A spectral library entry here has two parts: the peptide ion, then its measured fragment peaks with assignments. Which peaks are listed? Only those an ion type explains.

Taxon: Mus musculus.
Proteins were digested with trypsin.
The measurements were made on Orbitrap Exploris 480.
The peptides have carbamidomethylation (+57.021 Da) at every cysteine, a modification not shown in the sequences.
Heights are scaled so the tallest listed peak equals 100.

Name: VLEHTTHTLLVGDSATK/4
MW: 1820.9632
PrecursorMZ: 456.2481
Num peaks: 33
110.0703 16 Imm-H
129.1015 34 y1-H2O
130.0853 13 y1-NH3
147.1117 21 y1
157.0962 4 internal VG
173.0546 4 internal GD
185.1631 19 a2
187.1435 7 internal TL-CO
213.1583 13 b2
215.1376 8 internal TL
230.1489 7 y2-H2O
239.1127 4 internal HT
248.1588 26 y2
260.0862 4 internal GDS
319.1970 16 y3
406.2282 27 y4
453.2445 5 internal THTL
521.2540 13 y5
560.2590 15 y6-H2O
578.2742 66 y6
659.3365 5 y7-H2O
677.3414 18 y7
790.4149 8 a7
790.4225 6 y8
818.4106 29 b7
891.4648 10 a8
901.4464 81 b8-H2O
919.4574 100 b8
986.5362 16 y10-H2O
1004.5464 27 y10
1014.5332 35 b9-H2O
1032.5472 6 b9
1145.6245 13 b10
Certainty: near certain, 99%